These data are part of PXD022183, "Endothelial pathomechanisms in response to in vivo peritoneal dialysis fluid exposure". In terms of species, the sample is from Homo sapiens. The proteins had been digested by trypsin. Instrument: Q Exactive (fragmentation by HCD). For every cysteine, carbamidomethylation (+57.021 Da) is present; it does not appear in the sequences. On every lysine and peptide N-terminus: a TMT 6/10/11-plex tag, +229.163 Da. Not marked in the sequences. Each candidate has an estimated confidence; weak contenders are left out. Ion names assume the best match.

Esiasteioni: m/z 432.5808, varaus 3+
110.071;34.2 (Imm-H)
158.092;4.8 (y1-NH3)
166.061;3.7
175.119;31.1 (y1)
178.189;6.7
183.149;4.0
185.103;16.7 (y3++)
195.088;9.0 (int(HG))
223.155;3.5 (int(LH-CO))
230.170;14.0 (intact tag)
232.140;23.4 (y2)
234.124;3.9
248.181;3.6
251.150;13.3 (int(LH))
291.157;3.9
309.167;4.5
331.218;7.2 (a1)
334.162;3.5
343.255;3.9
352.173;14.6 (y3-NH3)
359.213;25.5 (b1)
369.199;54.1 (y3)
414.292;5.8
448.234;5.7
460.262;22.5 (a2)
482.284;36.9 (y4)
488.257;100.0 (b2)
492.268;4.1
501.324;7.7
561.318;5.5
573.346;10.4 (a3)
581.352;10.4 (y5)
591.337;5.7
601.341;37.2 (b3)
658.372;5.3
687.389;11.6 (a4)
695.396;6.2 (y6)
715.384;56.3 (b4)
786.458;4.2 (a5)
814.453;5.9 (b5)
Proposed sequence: EEINVLHGR
Posterior probability: 99%
PTMs: only the fixed ones | Monoisotopic mass: 1294.7196 Da | Error: +0.7 ppm | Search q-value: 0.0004 | Measured neutral mass: 1294.721 Da | Residues the ladder does not order: none